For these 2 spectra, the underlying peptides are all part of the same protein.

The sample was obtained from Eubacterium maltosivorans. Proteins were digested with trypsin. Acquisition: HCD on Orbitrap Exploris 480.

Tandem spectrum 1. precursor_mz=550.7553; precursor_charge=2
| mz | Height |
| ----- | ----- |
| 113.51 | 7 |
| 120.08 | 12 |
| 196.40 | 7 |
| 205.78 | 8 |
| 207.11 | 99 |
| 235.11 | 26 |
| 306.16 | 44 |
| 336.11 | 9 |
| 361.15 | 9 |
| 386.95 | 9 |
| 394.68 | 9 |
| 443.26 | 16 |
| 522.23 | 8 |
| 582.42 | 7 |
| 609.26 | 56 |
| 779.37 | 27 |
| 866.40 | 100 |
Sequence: SFSGISTDMR, 99%
Assignments:
imm F	120.08
a2	207.11
b2	235.11
y2	306.16
b4-H2O	361.15
y4	522.23
y5	609.26
y7	779.37
y8	866.40

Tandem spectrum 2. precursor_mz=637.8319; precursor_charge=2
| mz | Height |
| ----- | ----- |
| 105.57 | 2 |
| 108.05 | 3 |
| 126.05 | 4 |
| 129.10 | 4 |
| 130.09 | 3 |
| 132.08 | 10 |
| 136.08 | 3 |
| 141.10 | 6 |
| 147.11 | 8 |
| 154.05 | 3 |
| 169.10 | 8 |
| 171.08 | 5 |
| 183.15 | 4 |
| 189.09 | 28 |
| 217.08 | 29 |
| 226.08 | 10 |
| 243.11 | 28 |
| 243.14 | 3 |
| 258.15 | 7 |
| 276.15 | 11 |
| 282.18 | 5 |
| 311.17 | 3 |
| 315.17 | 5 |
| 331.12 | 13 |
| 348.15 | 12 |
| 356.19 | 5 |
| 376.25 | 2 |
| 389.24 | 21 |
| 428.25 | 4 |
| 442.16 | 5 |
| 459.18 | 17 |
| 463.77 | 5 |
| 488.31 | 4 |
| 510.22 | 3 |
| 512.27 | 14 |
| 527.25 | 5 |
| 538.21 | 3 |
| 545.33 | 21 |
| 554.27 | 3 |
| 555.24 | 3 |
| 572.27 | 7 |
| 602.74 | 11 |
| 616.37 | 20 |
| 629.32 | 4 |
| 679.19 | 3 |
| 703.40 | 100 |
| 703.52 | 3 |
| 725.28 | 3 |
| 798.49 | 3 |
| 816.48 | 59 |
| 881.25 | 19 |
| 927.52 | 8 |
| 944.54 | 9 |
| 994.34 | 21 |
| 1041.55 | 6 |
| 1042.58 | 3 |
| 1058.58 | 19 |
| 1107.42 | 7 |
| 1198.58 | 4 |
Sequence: SENQLSAGVLEK, 99%
Assignments:
y1-H2O	129.10
y1-NH3	130.09
y1	147.11
a2	189.09
b2	217.08
NQ internal	243.11
LE internal	243.14
y2-H2O	258.15
y2	276.15
SAGV internal	315.17
b3	331.12
NQL internal	356.19
y3	389.24
b4-NH3	442.16
b4	459.18
y9-H2O++	463.77
y4	488.31
y5	545.33
b5-NH3	555.24
b5	572.27
y6	616.37
parent-NH3++	629.32
y7	703.40
y8	816.48
y9-NH3	927.52
y9	944.54
y10-NH3	1041.55
y10	1058.58

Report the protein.
Uroporphyrinogen decarboxylase (CPZ25_002775, A0A4P9C6Q8).

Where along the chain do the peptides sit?
SENQLSAGVLEK (2-13), SFSGISTDMR (198-207).

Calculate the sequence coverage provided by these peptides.
They account for 22 of the protein's 386 residues (6%).